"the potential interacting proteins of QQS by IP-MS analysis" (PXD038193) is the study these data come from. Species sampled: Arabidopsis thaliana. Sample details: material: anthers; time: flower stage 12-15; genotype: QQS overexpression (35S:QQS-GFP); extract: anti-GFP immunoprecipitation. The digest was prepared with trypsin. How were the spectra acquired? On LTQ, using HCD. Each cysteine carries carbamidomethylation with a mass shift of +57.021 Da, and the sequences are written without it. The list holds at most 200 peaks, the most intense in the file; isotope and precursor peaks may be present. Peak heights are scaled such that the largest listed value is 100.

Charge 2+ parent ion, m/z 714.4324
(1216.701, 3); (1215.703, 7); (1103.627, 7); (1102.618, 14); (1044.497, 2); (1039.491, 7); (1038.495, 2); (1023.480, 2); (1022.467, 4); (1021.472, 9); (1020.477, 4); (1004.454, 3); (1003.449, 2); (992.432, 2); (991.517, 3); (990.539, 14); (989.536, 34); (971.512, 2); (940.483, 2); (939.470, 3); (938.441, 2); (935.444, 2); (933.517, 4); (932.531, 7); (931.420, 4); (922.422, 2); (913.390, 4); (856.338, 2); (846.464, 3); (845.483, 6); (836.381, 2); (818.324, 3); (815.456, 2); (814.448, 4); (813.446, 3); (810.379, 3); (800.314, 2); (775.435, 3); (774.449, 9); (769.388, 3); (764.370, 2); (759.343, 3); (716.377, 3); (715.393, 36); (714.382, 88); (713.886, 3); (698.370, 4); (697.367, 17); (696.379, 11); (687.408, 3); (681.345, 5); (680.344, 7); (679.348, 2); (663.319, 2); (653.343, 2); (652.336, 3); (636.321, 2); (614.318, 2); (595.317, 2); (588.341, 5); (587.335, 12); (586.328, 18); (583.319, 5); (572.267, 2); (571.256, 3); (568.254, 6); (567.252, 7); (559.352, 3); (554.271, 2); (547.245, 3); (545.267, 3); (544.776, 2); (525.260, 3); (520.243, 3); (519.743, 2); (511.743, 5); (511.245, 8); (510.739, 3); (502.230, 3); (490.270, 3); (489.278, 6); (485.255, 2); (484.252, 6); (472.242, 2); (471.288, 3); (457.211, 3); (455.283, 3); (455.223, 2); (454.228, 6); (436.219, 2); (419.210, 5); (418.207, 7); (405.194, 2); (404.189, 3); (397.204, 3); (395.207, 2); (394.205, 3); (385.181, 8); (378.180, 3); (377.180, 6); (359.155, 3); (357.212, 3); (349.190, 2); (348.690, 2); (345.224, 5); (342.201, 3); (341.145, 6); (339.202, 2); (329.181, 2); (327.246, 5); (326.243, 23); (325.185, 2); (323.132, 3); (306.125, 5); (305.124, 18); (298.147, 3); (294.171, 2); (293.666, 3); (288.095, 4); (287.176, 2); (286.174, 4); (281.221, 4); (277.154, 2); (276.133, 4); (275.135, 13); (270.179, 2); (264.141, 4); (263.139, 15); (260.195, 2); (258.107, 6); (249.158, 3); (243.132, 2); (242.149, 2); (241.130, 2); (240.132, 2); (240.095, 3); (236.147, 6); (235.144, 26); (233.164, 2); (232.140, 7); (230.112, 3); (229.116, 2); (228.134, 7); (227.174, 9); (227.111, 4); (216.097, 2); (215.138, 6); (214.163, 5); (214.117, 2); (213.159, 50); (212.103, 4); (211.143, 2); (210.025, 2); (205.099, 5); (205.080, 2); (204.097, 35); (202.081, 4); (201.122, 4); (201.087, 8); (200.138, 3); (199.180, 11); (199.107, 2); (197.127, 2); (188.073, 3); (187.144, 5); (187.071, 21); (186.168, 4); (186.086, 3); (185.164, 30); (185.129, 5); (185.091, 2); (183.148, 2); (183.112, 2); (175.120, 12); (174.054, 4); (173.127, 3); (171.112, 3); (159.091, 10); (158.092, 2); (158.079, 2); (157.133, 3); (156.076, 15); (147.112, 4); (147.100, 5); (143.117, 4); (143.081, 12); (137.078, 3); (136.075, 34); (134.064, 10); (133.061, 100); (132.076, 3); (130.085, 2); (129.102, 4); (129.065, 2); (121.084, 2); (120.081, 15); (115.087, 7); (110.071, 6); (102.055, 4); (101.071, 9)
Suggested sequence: VLLLGSASQTIIGR, 0.99
Modified residues: none | Theoretical neutral mass: 1426.8508 Da | Share of listed intensity explained: 19% | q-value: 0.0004 | Measured neutral mass: 1426.850 Da
Peak identities: b2 213.159; y10 989.536; a2 185.164; b3 326.243; y10 isotope 990.539; y11 1102.618; y1 175.120; y7 774.449; imm. Q 101.071; y2 232.140; y11 isotope 1103.627; y12 1215.703; y8 845.483; y3 345.224; b2 isotope 214.163; b3 isotope 327.246; a2 isotope 186.168; y6 687.408; y12 isotope 1216.701; y5 559.352; int(GSA) 216.097; y1-NH3 158.092; int(LGSA) 329.181